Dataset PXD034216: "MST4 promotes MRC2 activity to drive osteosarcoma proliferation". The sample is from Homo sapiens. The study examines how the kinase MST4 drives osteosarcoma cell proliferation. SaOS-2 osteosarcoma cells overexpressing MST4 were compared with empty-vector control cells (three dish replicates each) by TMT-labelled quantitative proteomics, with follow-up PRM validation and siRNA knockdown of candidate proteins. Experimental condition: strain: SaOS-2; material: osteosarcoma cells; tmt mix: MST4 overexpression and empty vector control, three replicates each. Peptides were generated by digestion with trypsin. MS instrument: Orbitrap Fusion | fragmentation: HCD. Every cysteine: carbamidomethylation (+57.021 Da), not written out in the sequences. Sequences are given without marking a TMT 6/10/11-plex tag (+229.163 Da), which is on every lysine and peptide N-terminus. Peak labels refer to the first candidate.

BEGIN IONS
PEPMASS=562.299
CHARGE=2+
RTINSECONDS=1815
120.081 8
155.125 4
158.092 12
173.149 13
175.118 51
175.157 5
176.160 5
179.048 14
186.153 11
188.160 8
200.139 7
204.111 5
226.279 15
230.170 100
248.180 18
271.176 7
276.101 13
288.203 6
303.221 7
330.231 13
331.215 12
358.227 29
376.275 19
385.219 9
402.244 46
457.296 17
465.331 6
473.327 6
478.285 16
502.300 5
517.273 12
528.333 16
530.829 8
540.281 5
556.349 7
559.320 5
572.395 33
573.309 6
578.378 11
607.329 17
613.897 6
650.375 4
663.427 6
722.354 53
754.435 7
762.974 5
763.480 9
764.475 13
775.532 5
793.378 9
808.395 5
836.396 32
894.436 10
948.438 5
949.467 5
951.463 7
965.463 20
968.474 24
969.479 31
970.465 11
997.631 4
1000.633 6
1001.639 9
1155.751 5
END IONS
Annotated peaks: {"175.118": "y1", "288.203": "y2", "402.244": "y3", "517.273": "y4", "793.378": "y6", "331.215": "b1", "478.285": "b2", "607.329": "b3", "722.354": "b4", "836.396": "b5", "949.467": "b6", "158.092": "y1-17", "271.176": "y2-17", "385.219": "y3-17", "303.221": "a1", "120.081": "F immonium", "230.170": "whole tag"}
Likeliest peptide: TFEDNIR (prob. 99%)
Modified residues: only the fixed ones
Chemical formula: C46[13C]4H79N12[15N]O16
Share of listed intensity explained: 45%
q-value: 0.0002
Protein: Crooked neck-like protein 1 (CRNKL1, Q9BZJ0)
Residues: 230-236
Organism: Homo sapiens
Measured neutral mass: 1122.583 Da
Order not fixed by the main ion series: none